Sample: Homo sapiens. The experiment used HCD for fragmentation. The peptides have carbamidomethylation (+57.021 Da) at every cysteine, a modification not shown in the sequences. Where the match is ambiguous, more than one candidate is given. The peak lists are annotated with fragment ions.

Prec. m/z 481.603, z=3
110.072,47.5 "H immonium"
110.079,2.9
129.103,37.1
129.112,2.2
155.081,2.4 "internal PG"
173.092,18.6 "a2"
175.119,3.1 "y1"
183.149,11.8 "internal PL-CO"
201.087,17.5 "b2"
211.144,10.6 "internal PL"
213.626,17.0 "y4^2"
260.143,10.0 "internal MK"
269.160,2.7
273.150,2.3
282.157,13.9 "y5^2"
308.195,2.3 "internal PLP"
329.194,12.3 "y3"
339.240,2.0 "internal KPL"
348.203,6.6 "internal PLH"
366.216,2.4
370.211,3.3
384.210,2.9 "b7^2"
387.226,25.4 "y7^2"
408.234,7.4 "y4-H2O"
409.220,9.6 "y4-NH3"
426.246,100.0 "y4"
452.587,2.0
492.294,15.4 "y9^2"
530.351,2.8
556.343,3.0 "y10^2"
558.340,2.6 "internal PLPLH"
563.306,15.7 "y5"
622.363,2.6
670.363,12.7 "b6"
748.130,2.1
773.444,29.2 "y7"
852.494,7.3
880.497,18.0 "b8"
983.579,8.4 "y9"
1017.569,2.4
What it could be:
#1 AEMKPLPLHPPGR (99%)
Chemical formula: C65H107N19O16S; Calculated mass: 1441.7864 Da; Intensity explained: 86%; Bonds covered: 9 of 12; Precursor neutral mass: 1441.787 Da; Order not shown by the fragments: A1-E2, P5-L6, P11-G12